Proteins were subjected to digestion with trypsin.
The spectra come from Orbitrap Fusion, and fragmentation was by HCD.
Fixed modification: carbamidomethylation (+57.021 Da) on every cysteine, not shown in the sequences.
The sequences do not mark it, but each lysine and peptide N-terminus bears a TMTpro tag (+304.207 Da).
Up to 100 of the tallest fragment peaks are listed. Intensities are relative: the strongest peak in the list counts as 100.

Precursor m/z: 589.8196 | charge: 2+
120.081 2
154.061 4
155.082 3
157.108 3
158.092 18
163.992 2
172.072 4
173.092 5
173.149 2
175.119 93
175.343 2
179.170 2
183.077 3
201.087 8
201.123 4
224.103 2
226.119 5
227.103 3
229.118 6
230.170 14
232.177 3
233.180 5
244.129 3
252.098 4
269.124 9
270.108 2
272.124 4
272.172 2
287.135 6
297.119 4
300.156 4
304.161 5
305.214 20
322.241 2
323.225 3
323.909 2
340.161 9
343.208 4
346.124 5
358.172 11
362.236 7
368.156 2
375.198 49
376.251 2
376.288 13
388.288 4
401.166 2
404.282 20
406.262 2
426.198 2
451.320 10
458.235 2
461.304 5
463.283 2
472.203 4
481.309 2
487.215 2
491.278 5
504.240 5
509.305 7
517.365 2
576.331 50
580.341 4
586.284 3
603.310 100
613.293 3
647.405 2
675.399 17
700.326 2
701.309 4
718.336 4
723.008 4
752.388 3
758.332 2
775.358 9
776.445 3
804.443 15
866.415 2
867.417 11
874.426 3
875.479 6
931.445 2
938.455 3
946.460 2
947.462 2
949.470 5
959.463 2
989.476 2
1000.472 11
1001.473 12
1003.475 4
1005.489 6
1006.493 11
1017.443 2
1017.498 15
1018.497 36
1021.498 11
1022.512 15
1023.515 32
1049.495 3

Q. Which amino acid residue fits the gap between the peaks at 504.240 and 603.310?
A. That is a gap of 99.070, so it matches valine (V) (residue mass 99.068).

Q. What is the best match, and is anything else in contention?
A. VGDVEAER (confident, 99%)

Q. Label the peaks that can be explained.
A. 157.11 y1-H2O; 158.09 y1-NH3; 173.09 int. EA-CO; 175.12 y1; 183.08 int. EA-H2O; 201.09 int. EA; 201.12 int. VE-CO; 229.12 int. VE; 272.12 int. GDV; 287.14 y2-NH3; 300.16 int. VEA; 304.16 y2; 305.21 whole tag; 358.17 y3-NH3; 375.20 y3; 376.29 a1; 401.17 int. GDVE; 404.28 b1; 461.30 b2; 487.22 y4-NH3; 504.24 y4; 576.33 b3; 586.28 y5-NH3; 603.31 y5; 647.41 a4; 675.40 b4; 700.33 y6-H2O; 701.31 y6-NH3; 718.34 y6; 758.33 y7-NH3; 775.36 y7; 776.45 a5; 804.44 b5; 875.48 b6